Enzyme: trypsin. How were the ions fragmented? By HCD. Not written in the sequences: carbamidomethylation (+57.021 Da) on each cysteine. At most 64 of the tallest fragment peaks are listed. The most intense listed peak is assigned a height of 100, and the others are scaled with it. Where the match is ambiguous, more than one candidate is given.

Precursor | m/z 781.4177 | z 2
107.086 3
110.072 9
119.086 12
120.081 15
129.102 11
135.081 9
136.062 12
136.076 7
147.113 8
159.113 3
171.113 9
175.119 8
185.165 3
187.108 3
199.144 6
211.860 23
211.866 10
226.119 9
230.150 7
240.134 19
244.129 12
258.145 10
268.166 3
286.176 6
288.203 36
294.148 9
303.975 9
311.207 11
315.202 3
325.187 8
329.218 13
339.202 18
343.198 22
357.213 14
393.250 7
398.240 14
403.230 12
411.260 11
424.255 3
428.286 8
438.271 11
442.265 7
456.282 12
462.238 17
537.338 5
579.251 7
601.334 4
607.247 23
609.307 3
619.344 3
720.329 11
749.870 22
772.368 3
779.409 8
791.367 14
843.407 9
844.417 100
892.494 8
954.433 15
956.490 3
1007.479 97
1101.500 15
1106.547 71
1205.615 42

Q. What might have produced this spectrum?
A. IGSVVVYPTQDDLR
Confidence in the match: confident

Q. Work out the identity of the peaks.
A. [(136.076, "Y immonium"), (159.113, "int. SV-28"), (171.113, "b2"), (175.119, "y1"), (187.108, "int. SV"), (199.144, "int. VV"), (226.119, "int. GSV-18"), (230.150, "a3"), (240.134, "b3-18"), (244.129, "int. GSV"), (258.145, "b3"), (268.166, "int. SVV-18"), (286.176, "int. SVV"), (288.203, "y2"), (329.218, "a4"), (339.202, "b4-18"), (343.198, "int. GSVV"), (357.213, "b4"), (403.230, "y3"), (428.286, "a5"), (438.271, "b5-18"), (456.282, "b5"), (537.338, "b6-18"), (844.417, "y7"), (1007.479, "y8"), (1106.547, "y9"), (1205.615, "y10")]

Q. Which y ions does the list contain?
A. y1, y2, y3, y7, y8, y9 and y10.

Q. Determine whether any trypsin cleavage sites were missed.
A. No.

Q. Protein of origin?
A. Transmembrane protein 132B (Tmem132b, F7BAB2), residues 262 to 275.

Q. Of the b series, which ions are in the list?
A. b2, b3, b4 and b5.